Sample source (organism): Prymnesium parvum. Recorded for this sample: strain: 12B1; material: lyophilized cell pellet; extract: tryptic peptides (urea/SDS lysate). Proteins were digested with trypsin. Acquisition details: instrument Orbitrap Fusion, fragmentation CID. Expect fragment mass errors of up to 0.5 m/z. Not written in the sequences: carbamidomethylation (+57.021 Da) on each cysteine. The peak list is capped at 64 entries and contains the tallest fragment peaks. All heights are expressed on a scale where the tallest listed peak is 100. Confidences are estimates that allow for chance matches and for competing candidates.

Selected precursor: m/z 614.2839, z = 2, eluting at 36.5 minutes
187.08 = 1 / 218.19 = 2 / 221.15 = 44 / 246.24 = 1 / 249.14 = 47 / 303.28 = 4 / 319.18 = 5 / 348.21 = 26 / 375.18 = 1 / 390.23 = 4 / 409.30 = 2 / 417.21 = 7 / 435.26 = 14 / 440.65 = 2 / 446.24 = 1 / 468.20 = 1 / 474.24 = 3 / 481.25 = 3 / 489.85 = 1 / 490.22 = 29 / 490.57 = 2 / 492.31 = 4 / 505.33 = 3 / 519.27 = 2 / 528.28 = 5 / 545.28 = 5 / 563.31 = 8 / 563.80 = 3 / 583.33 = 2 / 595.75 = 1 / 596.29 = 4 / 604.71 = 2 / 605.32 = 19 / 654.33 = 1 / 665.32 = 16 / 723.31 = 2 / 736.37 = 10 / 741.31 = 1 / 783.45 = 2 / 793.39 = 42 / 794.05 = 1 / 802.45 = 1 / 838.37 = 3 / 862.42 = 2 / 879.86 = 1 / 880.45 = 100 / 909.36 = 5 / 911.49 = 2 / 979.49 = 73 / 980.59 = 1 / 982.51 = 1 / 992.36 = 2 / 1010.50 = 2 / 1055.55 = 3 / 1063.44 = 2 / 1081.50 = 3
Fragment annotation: 880.45: y9, 979.49: y10, 249.14: b2, 221.15: a2, 793.39: y8, 490.22: y10^2, 348.21: b3, 605.32: parent-H2O^2, 665.32: y6, 435.26: b4, 736.37: y7, 563.31: b6, 417.21: b4-H2O, 545.28: b6-H2O, 909.36: b9, 319.18: y3, 390.23: y4, 492.31: b5, 474.24: b5-H2O, 1081.50: b11, 505.33: y5, 563.80: y11^2, 838.37: b8, 481.25: y10-H2O^2, 862.42: y9-H2O, 1010.50: b10, 218.19: y2, 1063.44: b11-H2O, 723.31: b7, 980.59: y10 M+1
Best match: TFVSGACDATAK
Confidence in the match: 99%
Modified residues: only the fixed ones | Elemental formula: C51H82N14O19S | Intensity explained: 91% | Backbone bonds with an ion: 11 of 11 | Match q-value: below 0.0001 | Protein: Guanine nucleotide-binding protein subunit beta (AB1Y20_002127, A0AB34J882) | Species: Prymnesium parvum | Observed mass: 1226.553 Da